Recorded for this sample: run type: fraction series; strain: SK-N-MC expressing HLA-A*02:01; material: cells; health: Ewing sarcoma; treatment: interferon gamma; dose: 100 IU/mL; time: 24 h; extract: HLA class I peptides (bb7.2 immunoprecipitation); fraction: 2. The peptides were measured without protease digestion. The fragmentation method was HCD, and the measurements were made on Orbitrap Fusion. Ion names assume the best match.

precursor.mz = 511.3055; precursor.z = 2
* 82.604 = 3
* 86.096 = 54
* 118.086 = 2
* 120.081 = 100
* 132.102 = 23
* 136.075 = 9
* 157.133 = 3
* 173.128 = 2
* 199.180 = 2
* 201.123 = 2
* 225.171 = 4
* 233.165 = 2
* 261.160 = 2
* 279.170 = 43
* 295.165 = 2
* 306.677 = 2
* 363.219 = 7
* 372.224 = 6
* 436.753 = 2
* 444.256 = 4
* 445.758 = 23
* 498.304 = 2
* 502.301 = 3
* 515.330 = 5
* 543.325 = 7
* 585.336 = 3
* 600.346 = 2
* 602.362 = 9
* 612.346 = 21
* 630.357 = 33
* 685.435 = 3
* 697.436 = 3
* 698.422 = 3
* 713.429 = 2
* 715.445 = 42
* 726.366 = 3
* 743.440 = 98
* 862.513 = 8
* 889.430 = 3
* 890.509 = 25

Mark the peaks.
mz,ion
120.081,immonium F
743.440,b(7)+
86.096,immonium L/I
279.170,y(2)+
715.445,a(7)+
630.357,b(6)+
890.509,b(8)+
132.102,y(1)+
445.758,b(8)++
612.346,b(6)-H2O+
602.362,a(6)+
862.513,a(8)+
363.219,b(7)-H2O++
543.325,b(5)+
372.224,b(7)++
515.330,a(5)+
444.256,b(4)+
502.301,precursor-H2O++
173.128,IS-CO internal
201.123,IS internal
306.677,b(6)-H2O++
261.160,y(2)-H2O+
436.753,b(8)-H2O++

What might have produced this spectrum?
RISSVSIFL
Conf.: confident

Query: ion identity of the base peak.
m/z 120.081, ion immonium F, the immonium ion of phenylalanine.

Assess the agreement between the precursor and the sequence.
Expected m/z 511.3057; deviation -0.3 ppm.